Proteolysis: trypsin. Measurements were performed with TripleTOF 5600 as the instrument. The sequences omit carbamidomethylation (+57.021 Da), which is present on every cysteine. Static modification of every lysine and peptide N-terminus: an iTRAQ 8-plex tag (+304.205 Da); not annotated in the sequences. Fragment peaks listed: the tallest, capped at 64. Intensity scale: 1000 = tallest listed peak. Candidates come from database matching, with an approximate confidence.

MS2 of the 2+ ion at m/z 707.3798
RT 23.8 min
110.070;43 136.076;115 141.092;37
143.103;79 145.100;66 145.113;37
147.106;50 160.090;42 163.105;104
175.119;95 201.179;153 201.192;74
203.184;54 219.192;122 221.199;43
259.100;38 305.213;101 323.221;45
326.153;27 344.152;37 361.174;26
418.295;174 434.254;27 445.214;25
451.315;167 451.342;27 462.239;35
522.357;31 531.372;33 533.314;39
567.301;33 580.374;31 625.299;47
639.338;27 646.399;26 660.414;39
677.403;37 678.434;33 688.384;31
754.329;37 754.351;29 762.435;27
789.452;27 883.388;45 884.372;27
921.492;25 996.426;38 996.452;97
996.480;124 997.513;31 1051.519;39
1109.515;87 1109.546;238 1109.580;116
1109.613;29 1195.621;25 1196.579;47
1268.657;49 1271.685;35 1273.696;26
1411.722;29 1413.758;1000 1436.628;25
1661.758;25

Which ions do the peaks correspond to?
y1 +R 175.12, y3 +GE 361.17, y4 +T 462.24, y5 +Y 625.30, y6 +E 754.33, y7 +E 883.39, y8 +L 996.45, b1 +I 418.30, b2 +L 531.37, b3 +E 660.41, b4 +E 789.45, y3-NH3 344.15, immonium Y 136.08, whole tag 305.21

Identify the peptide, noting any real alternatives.
ILEEYTGER
Estimated probability: 99%